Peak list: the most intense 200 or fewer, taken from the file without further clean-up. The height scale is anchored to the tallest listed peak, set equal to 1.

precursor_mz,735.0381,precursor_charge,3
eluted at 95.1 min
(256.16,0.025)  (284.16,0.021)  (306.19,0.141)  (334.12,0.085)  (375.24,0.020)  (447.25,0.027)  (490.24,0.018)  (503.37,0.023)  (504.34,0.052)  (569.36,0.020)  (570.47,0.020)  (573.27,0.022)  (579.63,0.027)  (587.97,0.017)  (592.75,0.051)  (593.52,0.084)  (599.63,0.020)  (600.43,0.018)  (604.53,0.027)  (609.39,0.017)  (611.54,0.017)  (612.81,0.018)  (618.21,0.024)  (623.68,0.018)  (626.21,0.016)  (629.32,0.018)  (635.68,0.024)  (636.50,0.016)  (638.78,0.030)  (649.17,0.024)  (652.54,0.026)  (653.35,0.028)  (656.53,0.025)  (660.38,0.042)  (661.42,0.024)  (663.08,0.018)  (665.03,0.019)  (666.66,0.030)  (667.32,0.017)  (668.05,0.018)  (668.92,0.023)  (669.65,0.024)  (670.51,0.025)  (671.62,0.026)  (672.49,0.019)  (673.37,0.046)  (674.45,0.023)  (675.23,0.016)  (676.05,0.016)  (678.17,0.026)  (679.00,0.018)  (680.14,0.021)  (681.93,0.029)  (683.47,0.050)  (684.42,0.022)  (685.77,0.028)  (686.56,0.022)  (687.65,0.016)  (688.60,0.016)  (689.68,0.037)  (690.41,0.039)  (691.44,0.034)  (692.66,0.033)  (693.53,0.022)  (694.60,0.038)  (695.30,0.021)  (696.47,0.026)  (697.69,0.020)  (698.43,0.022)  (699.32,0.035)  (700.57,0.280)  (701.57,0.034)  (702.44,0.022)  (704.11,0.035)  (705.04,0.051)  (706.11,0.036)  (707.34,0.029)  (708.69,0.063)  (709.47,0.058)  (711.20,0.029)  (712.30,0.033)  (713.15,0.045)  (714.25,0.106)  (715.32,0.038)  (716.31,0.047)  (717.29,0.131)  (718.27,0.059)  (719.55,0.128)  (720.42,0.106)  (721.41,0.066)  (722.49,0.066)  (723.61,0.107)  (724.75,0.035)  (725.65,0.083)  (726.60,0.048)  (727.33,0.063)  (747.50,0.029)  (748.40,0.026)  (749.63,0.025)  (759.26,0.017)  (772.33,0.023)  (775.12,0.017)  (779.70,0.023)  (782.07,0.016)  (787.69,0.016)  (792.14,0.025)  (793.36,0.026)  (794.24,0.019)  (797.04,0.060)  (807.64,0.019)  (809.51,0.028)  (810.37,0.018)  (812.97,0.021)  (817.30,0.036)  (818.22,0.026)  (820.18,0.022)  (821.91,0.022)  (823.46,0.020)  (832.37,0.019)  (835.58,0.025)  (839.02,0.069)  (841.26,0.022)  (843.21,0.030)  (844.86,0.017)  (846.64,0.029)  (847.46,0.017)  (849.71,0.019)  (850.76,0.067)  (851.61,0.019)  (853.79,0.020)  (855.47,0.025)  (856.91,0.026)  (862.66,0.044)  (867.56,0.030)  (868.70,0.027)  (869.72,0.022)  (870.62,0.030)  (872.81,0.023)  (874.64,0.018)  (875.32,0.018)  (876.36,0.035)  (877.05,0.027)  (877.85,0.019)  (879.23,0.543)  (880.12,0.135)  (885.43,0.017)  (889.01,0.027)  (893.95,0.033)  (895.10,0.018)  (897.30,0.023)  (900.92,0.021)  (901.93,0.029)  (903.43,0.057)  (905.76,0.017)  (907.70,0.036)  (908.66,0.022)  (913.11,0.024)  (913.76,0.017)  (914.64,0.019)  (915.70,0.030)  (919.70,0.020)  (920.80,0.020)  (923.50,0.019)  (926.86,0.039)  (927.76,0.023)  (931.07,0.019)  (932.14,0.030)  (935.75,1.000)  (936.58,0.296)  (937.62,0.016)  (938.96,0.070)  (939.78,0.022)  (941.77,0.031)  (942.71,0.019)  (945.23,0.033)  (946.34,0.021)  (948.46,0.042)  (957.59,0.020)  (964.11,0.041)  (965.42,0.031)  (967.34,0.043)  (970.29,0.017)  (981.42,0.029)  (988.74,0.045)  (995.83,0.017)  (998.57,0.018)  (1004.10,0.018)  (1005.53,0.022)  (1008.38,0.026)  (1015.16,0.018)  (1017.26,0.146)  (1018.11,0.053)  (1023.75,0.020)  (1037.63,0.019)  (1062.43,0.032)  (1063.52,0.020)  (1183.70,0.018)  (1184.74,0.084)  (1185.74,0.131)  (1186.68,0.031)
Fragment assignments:
y6+	722.49
y9+	1005.53
y17++	879.23
y18++	935.75
y19++	1017.26
b2+	334.12
b3+	447.25
b4+	504.34
b6-NH3+	714.25
a2+	306.19
b6-NH3+ 13C	715.32
Candidates, best first:
1. (+57.02)-LYIGNLSDHAGPADLESVFK: probable
Modifications: carbamidomethylation on the N-terminus
Elemental formula: C99H151N25O32
Error: -1.5 ppm
Matched intensity: 26%
Bond coverage: 6 of 19
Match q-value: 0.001
Observed mass: 2202.092 Da
Order not shown by the fragments: N5-G11, P12-D14, L15-K20

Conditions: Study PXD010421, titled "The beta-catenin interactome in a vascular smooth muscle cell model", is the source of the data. The origin of the sample is Rattus norvegicus. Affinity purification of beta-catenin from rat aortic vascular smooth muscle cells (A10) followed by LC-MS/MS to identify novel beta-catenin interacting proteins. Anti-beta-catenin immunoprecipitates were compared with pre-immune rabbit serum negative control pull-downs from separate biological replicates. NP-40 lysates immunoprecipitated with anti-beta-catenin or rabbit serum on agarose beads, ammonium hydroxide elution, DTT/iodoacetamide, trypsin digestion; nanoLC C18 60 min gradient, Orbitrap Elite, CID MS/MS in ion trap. Experimental condition: strain: A10 (ATCC CRL-1476); material: aortic vascular smooth muscle cells; medium: high glucose DMEM with 10% fetal bovine serum; treatment: rabbit serum control pull-down; extract: immunoprecipitate eluate. enzyme=trypsin. Run on LTQ Orbitrap Elite, fragmented with CID. Fragment masses are of low resolution, good to about 0.5 m/z.